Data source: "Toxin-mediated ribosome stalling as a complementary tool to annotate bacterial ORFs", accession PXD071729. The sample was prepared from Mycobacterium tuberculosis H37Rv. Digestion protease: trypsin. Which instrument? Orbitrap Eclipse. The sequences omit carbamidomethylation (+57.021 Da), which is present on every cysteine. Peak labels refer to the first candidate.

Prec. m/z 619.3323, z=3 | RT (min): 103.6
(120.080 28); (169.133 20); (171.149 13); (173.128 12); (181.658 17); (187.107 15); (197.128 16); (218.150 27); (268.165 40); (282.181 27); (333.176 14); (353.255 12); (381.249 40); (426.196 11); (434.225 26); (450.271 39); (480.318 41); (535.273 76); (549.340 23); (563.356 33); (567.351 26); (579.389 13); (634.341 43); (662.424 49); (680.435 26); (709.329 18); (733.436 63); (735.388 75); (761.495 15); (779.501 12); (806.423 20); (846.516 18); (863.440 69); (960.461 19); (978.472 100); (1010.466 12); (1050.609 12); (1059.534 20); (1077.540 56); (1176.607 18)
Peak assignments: {"733.436": "y6", "846.516": "y7", "1050.609": "y9", "709.329": "b7", "1010.466": "b10", "120.080": "imm. F"}
Proposed peptide: AHAVENSPGFLGFQLLR
Certainty: 80%
Observed mass: 1854.975 Da